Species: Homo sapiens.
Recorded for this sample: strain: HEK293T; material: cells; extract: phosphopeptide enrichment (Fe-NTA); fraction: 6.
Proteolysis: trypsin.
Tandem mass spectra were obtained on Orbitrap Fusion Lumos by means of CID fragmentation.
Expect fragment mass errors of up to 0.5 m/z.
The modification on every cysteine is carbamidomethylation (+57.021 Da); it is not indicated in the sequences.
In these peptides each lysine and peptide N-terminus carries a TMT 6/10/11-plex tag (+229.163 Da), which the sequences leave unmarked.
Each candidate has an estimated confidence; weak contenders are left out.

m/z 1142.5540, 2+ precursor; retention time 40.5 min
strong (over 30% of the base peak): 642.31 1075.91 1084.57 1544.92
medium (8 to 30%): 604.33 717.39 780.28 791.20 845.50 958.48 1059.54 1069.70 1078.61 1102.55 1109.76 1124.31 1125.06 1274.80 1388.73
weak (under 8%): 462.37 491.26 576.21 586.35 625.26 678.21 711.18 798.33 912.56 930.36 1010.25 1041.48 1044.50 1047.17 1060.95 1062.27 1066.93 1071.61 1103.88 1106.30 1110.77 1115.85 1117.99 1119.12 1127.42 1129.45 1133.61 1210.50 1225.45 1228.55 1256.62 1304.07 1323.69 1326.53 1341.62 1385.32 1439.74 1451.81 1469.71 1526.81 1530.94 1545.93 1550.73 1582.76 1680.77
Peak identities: y(5) = 642.31; y(8) +NSS(ph) = 1010.25; y(10) +SQ = 1225.45; y(11) +T = 1326.53; y(12) +L = 1439.74; y(14) +IQ = 1680.77; b(3) +SSS = 491.26; b(4) +L = 604.33; b(5) +I = 717.39; b(6) +Q = 845.50; b(7) +L = 958.48; b(8) +T = 1059.54; b(10) +SQ = 1274.80; b(11) +N = 1388.73; y(5)-NH3 = 625.26; y(6)-H2O = 791.20; y(7)-H3PO4 = 798.33; y(10)-H3PO4 = 1127.42; y(11)-H3PO4 = 1228.55; y(12)-H3PO4 = 1341.62; y(13)-H3PO4 = 1469.71; y(13)-NH3 = 1550.73; y(14)-H3PO4 = 1582.76; b(4)-H2O = 586.35; b(10)-H2O = 1256.62; b(13)-H3PO4 = 1544.92; precursor-H2O++ = 1133.61; b(13)-H3PO4 isotope = 1545.93
Candidates:
- SSSLIQLTSQNSS(ph)PNQQR [95%]
Mods: phosphorylation on S13
Chemical formula: C87[13C]4H156N28[15N]O37P
Calculated mass: 2283.1059 Da
Error: -5.5 ppm
Source protein: Cleavage and polyadenylation specificity factor subunit 4 (CPSF4, O95639)
Organism: Homo sapiens